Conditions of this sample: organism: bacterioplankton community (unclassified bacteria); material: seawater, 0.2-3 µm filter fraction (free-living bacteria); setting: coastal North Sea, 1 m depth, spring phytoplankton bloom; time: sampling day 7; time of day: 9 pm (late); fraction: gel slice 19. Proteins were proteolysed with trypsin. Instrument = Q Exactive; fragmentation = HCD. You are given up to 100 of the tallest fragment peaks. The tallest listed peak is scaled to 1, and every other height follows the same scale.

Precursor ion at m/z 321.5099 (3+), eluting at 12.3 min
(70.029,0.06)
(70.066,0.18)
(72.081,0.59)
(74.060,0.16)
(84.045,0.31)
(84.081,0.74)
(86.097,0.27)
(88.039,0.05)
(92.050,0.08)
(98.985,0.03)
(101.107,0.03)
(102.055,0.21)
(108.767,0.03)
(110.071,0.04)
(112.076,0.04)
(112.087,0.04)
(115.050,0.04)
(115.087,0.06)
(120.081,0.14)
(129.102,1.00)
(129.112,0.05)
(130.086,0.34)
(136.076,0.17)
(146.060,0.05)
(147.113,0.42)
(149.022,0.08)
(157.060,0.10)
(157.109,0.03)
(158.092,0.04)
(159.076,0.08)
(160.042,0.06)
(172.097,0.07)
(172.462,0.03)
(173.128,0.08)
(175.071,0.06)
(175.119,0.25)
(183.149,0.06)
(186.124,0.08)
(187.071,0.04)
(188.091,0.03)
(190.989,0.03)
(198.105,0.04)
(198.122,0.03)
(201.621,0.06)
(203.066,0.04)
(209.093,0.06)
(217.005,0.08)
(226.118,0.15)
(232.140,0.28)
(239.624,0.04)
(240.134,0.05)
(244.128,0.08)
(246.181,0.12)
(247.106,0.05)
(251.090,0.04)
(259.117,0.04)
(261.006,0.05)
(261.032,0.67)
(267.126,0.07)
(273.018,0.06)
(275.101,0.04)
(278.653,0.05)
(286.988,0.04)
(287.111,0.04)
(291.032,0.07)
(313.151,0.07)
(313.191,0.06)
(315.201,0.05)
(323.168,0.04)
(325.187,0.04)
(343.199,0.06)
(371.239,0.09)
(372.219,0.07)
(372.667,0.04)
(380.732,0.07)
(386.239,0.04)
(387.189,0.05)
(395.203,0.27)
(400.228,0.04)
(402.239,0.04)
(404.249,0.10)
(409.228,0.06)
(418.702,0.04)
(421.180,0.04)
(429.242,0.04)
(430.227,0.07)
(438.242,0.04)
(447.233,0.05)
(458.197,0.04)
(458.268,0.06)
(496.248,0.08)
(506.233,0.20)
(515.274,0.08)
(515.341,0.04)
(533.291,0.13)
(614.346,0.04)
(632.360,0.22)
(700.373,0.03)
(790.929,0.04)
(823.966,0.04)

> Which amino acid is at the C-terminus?
K, lysine.

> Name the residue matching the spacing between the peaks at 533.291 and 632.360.
Measured gap 99.069 versus residue mass 99.068: a match to valine (V).

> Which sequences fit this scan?
SDKVEGTVK
Reliability: 0.99
Runners-up: none in contention

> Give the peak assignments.
- y1-H2O, 129.102
- Imm-K-NH3, 84.081
- Imm-V, 72.081
- y1, 147.113
- y1-NH3, 130.086
- Imm-E-H2O, 84.045
- y6, 632.360
- Imm-E, 102.055
- y1^2, 74.060
- y5, 533.291
- y2, 246.181
- y4, 404.249
- y7-NH3^2, 372.219
- b3-H2O, 313.151
- y7^2, 380.732
- b4, 430.227
- internal DKV, 343.199
- a2, 175.071
- Imm-D, 88.039
- internal VEGT, 387.189
- y8^2, 438.242
- b2, 203.066
- y4-H2O, 386.239
- y8-H2O^2, 429.242
- y6-H2O, 614.346
- Imm-K, 101.107

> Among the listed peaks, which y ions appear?
y1, y2, y4, y5, y6, y7 and y8.

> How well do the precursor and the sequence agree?
The calculated value is m/z 321.5100, and the resulting error is -0.2 ppm.

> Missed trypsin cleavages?
The enzyme failed to cut after K3, giving a count of 1.

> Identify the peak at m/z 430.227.
The ion at m/z 430.227 is b4, corresponding to the first 4 residues (SDKV), charge 1+.